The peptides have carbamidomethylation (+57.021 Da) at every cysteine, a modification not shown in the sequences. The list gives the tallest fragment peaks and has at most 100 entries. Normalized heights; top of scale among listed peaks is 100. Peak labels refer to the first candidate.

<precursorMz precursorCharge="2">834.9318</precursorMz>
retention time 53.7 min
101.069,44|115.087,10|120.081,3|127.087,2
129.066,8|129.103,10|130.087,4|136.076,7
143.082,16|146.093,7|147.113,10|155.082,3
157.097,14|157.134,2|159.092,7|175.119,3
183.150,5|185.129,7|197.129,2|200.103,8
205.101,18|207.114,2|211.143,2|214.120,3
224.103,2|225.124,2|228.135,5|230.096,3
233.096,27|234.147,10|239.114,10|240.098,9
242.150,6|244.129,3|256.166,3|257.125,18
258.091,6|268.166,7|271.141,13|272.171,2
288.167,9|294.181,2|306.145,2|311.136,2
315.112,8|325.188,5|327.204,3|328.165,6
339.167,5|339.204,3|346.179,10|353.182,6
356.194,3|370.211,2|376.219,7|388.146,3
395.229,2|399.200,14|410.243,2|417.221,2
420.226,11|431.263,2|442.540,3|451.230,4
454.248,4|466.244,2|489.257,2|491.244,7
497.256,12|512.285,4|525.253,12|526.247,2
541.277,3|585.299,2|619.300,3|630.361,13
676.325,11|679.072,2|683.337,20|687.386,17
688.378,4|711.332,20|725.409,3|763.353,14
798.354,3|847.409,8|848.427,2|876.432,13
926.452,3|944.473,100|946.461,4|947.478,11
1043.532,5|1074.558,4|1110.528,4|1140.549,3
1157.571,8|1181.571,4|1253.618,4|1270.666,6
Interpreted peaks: 147.113 (y1), 234.147 (y2), 420.226 (y3), 630.361 (y5), 687.386 (y6), 847.409 (y7), 944.473 (y8), 1043.532 (y9), 1157.571 (y10), 1270.666 (y11), 143.082 (b2), 271.141 (b3), 399.200 (b4), 512.285 (b5), 129.103 (y1-H2O), 130.087 (y1-NH3), 926.452 (y8-H2O), 1140.549 (y10-NH3), 115.087 (a2), 268.166 (int GPL), 315.112 (int PCG), 327.204 (int LNV), 328.165 (int AQQ), 356.194 (int QLN), 370.211 (int QQL), 454.248 (int GPLW), 525.253 (int PCGPL), 711.332 (int PCGPLW), 159.092 (immonium W)
What it could be:
- AAQQLNVPCGPLWSK [99%]
Mods: only the fixed ones
Share of listed intensity explained: 43%
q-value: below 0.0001
Protein: Ribonuclease Z (rnz, A0AAE6IW99)
Order not fixed by the main ion series: P11-L12

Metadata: Sample details: material: cell pellet. Digestion: trypsin. Mass spectrometer used: Q Exactive.